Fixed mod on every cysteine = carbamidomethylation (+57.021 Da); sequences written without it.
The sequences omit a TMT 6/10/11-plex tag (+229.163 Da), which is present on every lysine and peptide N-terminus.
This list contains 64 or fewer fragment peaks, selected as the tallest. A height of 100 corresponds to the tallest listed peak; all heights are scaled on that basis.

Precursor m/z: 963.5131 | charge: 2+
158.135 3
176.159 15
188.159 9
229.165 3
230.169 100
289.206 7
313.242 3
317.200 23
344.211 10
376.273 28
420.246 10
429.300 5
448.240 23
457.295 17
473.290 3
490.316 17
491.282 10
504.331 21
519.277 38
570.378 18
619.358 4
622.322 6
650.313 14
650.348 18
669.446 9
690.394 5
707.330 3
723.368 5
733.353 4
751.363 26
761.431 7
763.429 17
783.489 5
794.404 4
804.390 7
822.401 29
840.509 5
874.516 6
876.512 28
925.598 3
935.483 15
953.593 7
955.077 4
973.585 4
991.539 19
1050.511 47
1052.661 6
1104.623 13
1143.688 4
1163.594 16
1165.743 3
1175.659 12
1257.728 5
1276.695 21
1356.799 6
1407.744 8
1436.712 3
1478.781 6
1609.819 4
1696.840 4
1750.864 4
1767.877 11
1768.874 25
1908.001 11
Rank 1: SMAMTAIDLLCNK, 99%
Modified residues: only the fixed ones
Monoisotopic mass: 1925.0190 Da
Intensity explained: 68%
From protein: Peptidase M20 domain-containing protein 2 (NEMVEDRAFT_v1g132910, A7SUT4)
Observed mass: 1925.012 Da
Order not fixed by the main ion series: none
What each peak is:
158.135 3 n/a
176.159 15 n/a
188.159 9 n/a
229.165 3 n/a
230.169 100 intact tag
289.206 7 a1
313.242 3 n/a
317.200 23 b1
344.211 10 n/a
376.273 28 y1
420.246 10 a2
429.300 5 n/a
448.240 23 b2
457.295 17 n/a
473.290 3 y2-17
490.316 17 y2
491.282 10 a3
504.331 21 n/a
519.277 38 b3
570.378 18 n/a
619.358 4 n/a
622.322 6 a4
650.313 14 b4
650.348 18 y3
669.446 9 n/a
690.394 5 n/a
707.330 3 n/a
723.368 5 a5
733.353 4 b5-18
751.363 26 b5
761.431 7 n/a
763.429 17 y4
783.489 5 n/a
794.404 4 a6
804.390 7 b6-18
822.401 29 b6
840.509 5 n/a
874.516 6 n/a
876.512 28 y5
925.598 3 n/a
935.483 15 b7
953.593 7 n/a
955.077 4 n/a
973.585 4 n/a
991.539 19 y6
1050.511 47 b8
1052.661 6 n/a
1104.623 13 y7
1143.688 4 n/a
1163.594 16 b9
1165.743 3 n/a
1175.659 12 y8
1257.728 5 n/a
1276.695 21 n/a
1356.799 6 n/a
1407.744 8 y10
1436.712 3 b11
1478.781 6 y11
1609.819 4 y12
1696.840 4 n/a
1750.864 4 n/a
1767.877 11 n/a
1768.874 25 n/a
1908.001 11 n/a

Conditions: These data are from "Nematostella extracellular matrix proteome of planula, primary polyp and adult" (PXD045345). Sample from Nematostella vectensis. Sample conditions: material: decellularized mesoglea (extracellular matrix). The peptides come from proteins digested with trypsin. What were the spectra measured on? Q Exactive.